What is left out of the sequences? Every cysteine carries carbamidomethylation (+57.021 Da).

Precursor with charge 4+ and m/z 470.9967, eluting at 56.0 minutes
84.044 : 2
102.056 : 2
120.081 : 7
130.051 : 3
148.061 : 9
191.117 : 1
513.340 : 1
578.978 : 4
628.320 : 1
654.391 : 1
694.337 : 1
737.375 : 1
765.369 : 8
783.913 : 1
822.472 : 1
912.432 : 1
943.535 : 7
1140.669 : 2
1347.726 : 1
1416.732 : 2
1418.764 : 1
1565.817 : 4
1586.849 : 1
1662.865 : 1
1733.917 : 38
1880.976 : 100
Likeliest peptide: FADRFGAFGKKPAATPAE (prob. 90%)
Modifications: none
Chemical formula: C87H129N23O24
Calculated monoisotopic mass: 1879.9581 Da
Mass error: -0.2 ppm
Backbone bonds with an ion: 6 of 17
Protein: Large ribosomal subunit protein bL31 (rpmE, C3KAH5)
Measured neutral mass: 1879.958 Da
Order taken from the database: F1-G6, G9-T15
Assignments: 148.061 -> y1, 694.337 -> b6, 765.369 -> b7, 912.432 -> b8, 1565.817 -> b15, 1662.865 -> b16, 1733.917 -> b17, 130.051 -> y1-H2O, 191.117 -> a2, 737.375 -> a7, 1880.976 -> p, 84.044 -> imm E-H2O, 102.056 -> imm E, 120.081 -> imm F

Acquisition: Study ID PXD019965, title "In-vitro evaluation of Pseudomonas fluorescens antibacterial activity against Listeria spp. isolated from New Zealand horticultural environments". The sample was sourced from Pseudomonas fluorescens. The sample: material: cells; medium: BHI broth; time: 24 h growth; extract: whole-cell lysate, tryptic digest. Digest: trypsin. Data acquired on TripleTOF 6600.